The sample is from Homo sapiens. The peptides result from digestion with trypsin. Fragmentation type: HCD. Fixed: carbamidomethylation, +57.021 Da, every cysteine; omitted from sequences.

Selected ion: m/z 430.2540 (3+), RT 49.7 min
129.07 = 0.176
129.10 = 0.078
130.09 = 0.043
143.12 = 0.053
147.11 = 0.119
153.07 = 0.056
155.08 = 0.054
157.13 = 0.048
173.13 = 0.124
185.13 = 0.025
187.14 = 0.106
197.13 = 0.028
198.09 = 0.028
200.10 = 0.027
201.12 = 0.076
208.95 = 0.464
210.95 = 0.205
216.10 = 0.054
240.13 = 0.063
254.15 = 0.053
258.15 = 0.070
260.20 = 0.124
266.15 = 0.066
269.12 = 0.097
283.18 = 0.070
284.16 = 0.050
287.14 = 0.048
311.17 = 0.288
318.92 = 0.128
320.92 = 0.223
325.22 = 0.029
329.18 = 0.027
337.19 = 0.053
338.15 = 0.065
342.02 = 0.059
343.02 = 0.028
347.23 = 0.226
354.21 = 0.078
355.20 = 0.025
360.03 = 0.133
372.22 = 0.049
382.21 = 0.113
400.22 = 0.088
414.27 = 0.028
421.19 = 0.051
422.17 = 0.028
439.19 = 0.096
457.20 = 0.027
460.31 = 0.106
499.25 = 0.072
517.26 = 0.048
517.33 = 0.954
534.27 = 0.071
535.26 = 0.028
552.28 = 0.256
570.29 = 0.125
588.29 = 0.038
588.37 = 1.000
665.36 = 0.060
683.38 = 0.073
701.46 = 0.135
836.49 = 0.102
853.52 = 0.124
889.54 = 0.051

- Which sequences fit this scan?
  AGASISTLAGLSLK - 0.99

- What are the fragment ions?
  b2 = 129.07, y1-H2O = 129.10, y1-NH3 = 130.09, y1 = 147.11, internal LA-CO = 157.13, internal SI-CO = 173.13, internal LA = 185.13, internal GAS-H2O = 198.09, b3 = 200.10, internal SI = 201.12, internal GAS = 216.10, internal GLS-H2O = 240.13, internal GLS = 258.15, y2 = 260.20, b4-H2O = 269.12, b4 = 287.14, internal GASI = 329.18, y3 = 347.23, a5 = 372.22, b5-H2O = 382.21, b5 = 400.22, y4 = 460.31, y5 = 517.33, b7-H2O = 570.29, b7 = 588.29, y6 = 588.37, b8-H2O = 683.38, y7 = 701.46, y9 = 889.54

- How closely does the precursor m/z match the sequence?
  Theory gives m/z 430.2539; the error is then +0.3 ppm.